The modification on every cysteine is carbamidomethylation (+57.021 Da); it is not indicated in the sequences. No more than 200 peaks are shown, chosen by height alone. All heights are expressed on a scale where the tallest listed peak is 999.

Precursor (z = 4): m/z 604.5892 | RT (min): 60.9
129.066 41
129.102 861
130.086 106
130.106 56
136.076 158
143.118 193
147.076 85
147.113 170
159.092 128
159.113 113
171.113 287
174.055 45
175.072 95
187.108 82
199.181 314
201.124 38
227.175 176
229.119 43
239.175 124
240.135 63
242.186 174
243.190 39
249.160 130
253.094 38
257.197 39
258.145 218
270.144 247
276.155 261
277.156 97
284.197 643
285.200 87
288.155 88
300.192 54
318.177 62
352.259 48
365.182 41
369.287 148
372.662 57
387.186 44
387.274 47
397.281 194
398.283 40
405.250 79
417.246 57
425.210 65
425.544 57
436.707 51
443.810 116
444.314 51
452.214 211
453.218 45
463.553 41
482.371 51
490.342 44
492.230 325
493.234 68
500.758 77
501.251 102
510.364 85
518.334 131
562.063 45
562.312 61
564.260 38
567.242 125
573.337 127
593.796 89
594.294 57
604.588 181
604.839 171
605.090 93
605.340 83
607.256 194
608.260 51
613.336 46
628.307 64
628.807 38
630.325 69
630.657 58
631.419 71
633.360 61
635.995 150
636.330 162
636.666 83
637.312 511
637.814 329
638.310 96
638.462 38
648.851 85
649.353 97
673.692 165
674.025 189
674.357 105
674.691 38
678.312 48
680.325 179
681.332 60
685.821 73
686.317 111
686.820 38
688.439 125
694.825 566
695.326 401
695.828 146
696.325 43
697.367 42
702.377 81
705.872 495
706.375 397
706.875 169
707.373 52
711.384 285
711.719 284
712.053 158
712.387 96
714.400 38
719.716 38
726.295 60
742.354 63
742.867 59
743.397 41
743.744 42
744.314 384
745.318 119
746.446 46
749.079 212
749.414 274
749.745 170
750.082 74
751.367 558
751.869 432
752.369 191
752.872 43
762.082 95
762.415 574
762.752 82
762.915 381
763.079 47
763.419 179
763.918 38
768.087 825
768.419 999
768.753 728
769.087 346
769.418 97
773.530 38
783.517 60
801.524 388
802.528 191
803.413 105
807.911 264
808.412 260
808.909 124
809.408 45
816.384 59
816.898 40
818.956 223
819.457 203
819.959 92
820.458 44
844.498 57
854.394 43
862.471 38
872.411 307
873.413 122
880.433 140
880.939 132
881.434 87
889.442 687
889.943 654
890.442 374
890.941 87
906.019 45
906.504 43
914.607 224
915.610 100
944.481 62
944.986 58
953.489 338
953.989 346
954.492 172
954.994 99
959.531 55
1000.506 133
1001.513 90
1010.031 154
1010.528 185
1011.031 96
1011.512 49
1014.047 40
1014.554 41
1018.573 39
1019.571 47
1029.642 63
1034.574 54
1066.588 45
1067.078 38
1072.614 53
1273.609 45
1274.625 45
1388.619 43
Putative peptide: LGLLLKYILDSWKKHDSEEK (99%)
Chemical formula: C112H179N27O32; Calculated monoisotopic mass: 2414.3209 Da; Share of listed intensity explained: 75%; Protein's organism: Homo sapiens; Precursor neutral mass: 2414.328 Da; Order not shown by the fragments: S17-E18
Interpreted peaks: [(129.102, "y1-H2O"), (130.086, "y1-NH3"), (130.106, "y1-H2O 13C"), (136.076, "imm Y"), (143.118, "a2"), (147.113, "y1"), (159.092, "imm W"), (171.113, "b2"), (199.181, "int LL-CO"), (201.124, "int LD-CO"), (227.175, "int LL"), (229.119, "int LD"), (242.186, "int LK"), (243.190, "int LK 13C"), (249.160, "int YI-CO"), (253.094, "int HD"), (257.197, "int KK"), (258.145, "y2-H2O"), (276.155, "y2"), (277.156, "int YI"), (284.197, "b3"), (285.200, "b3 13C"), (369.287, "a4"), (372.662, "y6++"), (387.186, "y3-H2O"), (397.281, "b4"), (398.283, "b4 13C"), (405.250, "int LKY"), (425.210, "y10+++"), (425.544, "y10+++ 13C"), (436.707, "y7++"), (463.553, "y11+++"), (482.371, "a5"), (492.230, "y4"), (493.234, "y4 13C"), (500.758, "y8++"), (501.251, "y12+++"), (510.364, "b5"), (518.334, "int LLKY"), (562.063, "y18++++"), (562.312, "y18++++ 13C"), (593.796, "y9++"), (594.294, "y9++ 13C"), (604.588, "prec++++"), (604.839, "prec++++ 13C"), (605.090, "prec++++ 13C2"), (605.340, "prec++++ 13C3"), (607.256, "y5"), (608.260, "y5 13C"), (628.307, "y10-H2O++"), (628.807, "y10-H2O++ 13C"), (635.995, "y15+++"), (636.330, "y15+++ 13C"), (636.666, "y15+++ 13C2"), (637.312, "y10++"), (637.814, "y10++ 13C"), (638.310, "y10++ 13C2"), (638.462, "b6"), (673.692, "y16+++"), (674.025, "y16+++ 13C"), (674.357, "y16+++ 13C2"), (674.691, "y16+++ 13C3"), (685.821, "y11-H2O++"), (686.317, "y11-NH3++"), (686.820, "y11-NH3++ 13C"), (694.825, "y11++"), (695.326, "y11++ 13C"), (695.828, "y11++ 13C2"), (696.325, "y11++ 13C3"), (711.384, "y17+++"), (711.719, "y17+++ 13C"), (712.053, "y17+++ 13C2"), (712.387, "y17+++ 13C3"), (744.314, "y6"), (745.318, "y6 13C"), (749.079, "y18+++"), (749.414, "y18+++ 13C"), (749.745, "y18+++ 13C2"), (750.082, "y18+++ 13C3"), (751.367, "y12++"), (751.869, "y12++ 13C"), (752.369, "y12++ 13C2"), (752.872, "y12++ 13C3"), (768.087, "y19+++"), (768.419, "y19+++ 13C"), (768.753, "y19+++ 13C2"), (769.087, "y19+++ 13C3"), (773.530, "a7"), (783.517, "b7-H2O"), (801.524, "b7"), (802.528, "b7 13C"), (807.911, "y13++"), (808.412, "y13++ 13C"), (808.909, "y13++ 13C2"), (809.408, "y13++ 13C3"), (854.394, "y7-H2O"), (872.411, "y7"), (873.413, "y7 13C"), (880.433, "y14-H2O++"), (880.939, "y14-H2O++ 13C"), (881.434, "y14-H2O++ 13C2"), (889.442, "y14++"), (889.943, "y14++ 13C"), (890.442, "y14++ 13C2"), (890.941, "y14++ 13C3"), (914.607, "b8"), (915.610, "b8 13C"), (944.481, "y15-H2O++"), (944.986, "y15-H2O++ 13C"), (953.489, "y15++"), (953.989, "y15++ 13C"), (954.492, "y15++ 13C2"), (954.994, "y15++ 13C3"), (1000.506, "y8"), (1001.513, "y8 13C"), (1010.031, "y16++"), (1010.528, "y16++ 13C"), (1011.031, "y16++ 13C2"), (1273.609, "y10")]

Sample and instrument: Source organism: Homo sapiens. The proteins underwent trypsin digestion. Fragmented by HCD.